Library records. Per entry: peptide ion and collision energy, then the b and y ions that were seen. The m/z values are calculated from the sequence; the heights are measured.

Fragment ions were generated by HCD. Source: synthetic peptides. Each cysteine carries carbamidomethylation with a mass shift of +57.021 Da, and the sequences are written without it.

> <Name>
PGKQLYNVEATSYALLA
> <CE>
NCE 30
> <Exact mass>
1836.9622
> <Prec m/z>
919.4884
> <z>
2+
Ion m/z   intensity Ion
155.0815  13        b2
203.1390  100       y2
283.1765  74        b3
316.2231  19        y3
387.2602  9         y4
411.2350  46        b4
524.3191  92        b5
550.7904  32        b10 2+
601.3142  31        b11 2+
644.8303  35        b12 2+
687.3824  98        b6
726.3619  39        b13 2+
761.8804  94        b14 2+
801.4254  95        b7
809.4404  14        y8
818.4225  49        b15 2+
874.9645  13        b16 2+
900.4938  81        b8
1029.5364 56        b9
1100.5735 44        b10
1201.6212 27        b11
1288.6532 27        b12
1451.7166 23        b13
1522.7537 53        b14
1635.8376 18        b15

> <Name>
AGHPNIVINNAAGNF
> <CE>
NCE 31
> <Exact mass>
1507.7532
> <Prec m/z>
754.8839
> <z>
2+
Ion m/z   intensity Ion
129.0659  6         b2
166.0863  16        y1
266.1248  35        b3
280.1292  38        y2
337.1506  20        y3
345.1901  5         b7 2+
401.7321  7         b8 2+
408.1878  13        y4
458.7536  25        b9 2+
477.2205  14        b5
515.7751  100       b10 2+
551.2936  99        b11 2+
586.8122  7         b12 2+
590.3045  42        b6
615.3229  5         b13 2+
689.3729  90        b7
802.4570  72        b8
916.4999  47        b9
1030.5428 34        b10
1101.5800 44        b11
1172.6171 36        b12
1229.6385 22        b13

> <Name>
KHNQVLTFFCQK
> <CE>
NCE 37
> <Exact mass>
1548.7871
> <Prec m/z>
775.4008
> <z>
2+
Ion m/z   intensity Ion
147.1128  52        y1
266.1612  48        b2
275.1714  21        y2
435.2020  100       y3
582.2704  73        y4
711.3533  17        y11 2+
729.3389  29        y5
821.4628  10        b7
830.3865  36        y6
943.4706  44        y7
968.5312  16        b8
1042.5391 10        y8
1284.6405 21        y10

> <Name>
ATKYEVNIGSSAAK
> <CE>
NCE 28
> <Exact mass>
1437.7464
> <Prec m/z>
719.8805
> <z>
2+
Ion m/z   intensity Ion
147.1128  13        y1
173.0921  7         b2
218.1499  12        y2
289.1870  6         y3
301.1870  21        b3
376.2191  8         y4
463.2511  9         y5
464.2504  36        b4
488.7585  1         b9 2+
520.2725  43        y6
593.2930  22        b5
633.3566  19        y7
633.8381  100       y12 2+
646.8277  2         b13 2+
684.3619  22        y13 2+
692.3614  18        b6
747.3995  49        y8
806.4043  5         b7
846.4680  44        y9
919.4883  7         b8
975.5106  71        y10
976.5098  20        b9
1063.5419 2         b10
1138.5739 100       y11
1221.6110 3         b12
1266.6688 10        y12
1292.6481 2         b13

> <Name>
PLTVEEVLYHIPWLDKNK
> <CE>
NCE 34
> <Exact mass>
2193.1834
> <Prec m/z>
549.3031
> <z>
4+
Ion m/z   intensity Ion
147.1128  7         y1
211.1441  29        b2
252.6425  2         y4 2+
261.1557  20        y2
309.1845  4         y5 2+
312.1918  18        b3
384.2171  6         y9 3+
389.2507  23        y3
411.2602  13        b4
438.5715  5         y10 3+
450.7505  15        y7 2+
476.2662  4         y11 3+
504.2776  37        y4
507.2926  4         y8 2+
509.2890  3         y12 3+
540.3028  22        b5
575.8220  15        y9 2+
591.3137  14        b10 2+
617.3617  24        y5
647.8557  7         b11 2+
657.3537  22        y10 2+
669.3454  37        b6
696.3821  4         b12 2+
713.8957  18        y11 2+
763.4299  12        y12 2+
768.4138  13        b7
803.4410  6         y6
827.9512  8         y13 2+
881.4979  4         b8
892.4725  26        y14 2+
900.4938  100       y7
942.0067  7         y15 2+
992.5306  2         y16 2+
1013.5778 15        y8
1044.5612 3         b9
1150.6367 9         y9
1181.6201 3         b10
1294.7042 3         b11
1313.7001 3         y10

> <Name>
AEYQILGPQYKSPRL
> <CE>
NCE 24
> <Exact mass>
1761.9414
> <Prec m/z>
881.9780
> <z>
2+
Ion m/z   intensity Ion
201.0870  4         b2
364.1503  6         b3
385.2558  16        y3
472.2878  25        y4
492.2089  30        b4
494.7823  2         y8 2+
523.2931  5         y9 2+
579.8351  8         y10 2+
600.3828  7         y5
605.2930  35        b5
636.3771  12        y11 2+
700.4064  14        y12 2+
718.3770  20        b6
763.4461  5         y6
775.3985  10        b7
781.9381  49        y13 2+
816.4307  6         b14 2+
846.4594  6         y14 2+
872.4512  3         b8
988.5574  34        y8
1045.5789 100       y9
1158.6630 64        y10
1163.5731 4         b10
1271.7471 18        y11
1291.6681 5         b11
1378.7002 7         b12
1399.8057 4         y12
1562.8689 2         y13

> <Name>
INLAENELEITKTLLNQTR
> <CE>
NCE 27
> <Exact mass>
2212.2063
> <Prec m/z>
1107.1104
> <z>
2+
Ion m/z   intensity Ion
175.1190  14        y1
228.1343  38        b2
276.1666  9         y2
341.2183  35        b3
404.2252  19        y3
412.2554  16        b4
518.2681  35        y4
541.2980  8         b5
631.3522  32        y5
744.4363  32        y6
784.3835  30        b7
836.9650  33        y14 2+
845.4839  65        y7
897.4677  13        b8
901.4863  31        y15 2+
937.0049  28        y16 2+
973.5789  40        y8
993.5469  39        y17 2+
1026.5103 23        b9
1050.5684 29        y18 2+
1074.6266 100       y9
1139.5942 14        b10
1187.7107 65        y10
1316.7533 61        y11
1429.8373 57        y12
1469.7845 8         b13
1558.8799 14        y13
1672.9229 35        y14
1801.9655 23        y15
1873.0026 10        y16

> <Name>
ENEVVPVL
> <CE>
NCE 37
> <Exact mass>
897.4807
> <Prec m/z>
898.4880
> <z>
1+
Ion m/z   intensity Ion
231.1703  9         y2
244.0928  59        b2
328.2231  30        y3
373.1354  100       b3
427.2915  3         y4
472.2038  13        b4

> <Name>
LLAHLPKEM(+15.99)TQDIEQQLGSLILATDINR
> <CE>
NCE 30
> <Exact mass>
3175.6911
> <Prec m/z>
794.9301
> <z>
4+
Ion m/z   intensity Ion
175.1190  7         y1
227.1754  13        b2
289.1619  4         y2
402.2459  20        y3
435.2714  9         b4
517.2729  19        y4
545.9519  4         b14 3+
548.3555  23        b5
588.6381  7         b15 3+
618.3206  57        y5
631.3243  15        b16 3+
639.8474  2         b11 2+
689.3577  91        y6
697.3608  17        b12 2+
717.0368  3         b19 3+
753.9029  29        b13 2+
802.4418  100       y7
818.4242  37        b14 2+
882.4535  23        b15 2+
915.5258  53        y8
946.4827  56        b16 2+
960.5026  3         y25 3+
1003.0248 8         b17 2+
1028.6099 3         y9
1075.0515 8         b19 2+
1115.6418 7         y10
1131.5935 10        b20 2+
1172.6633 23        y11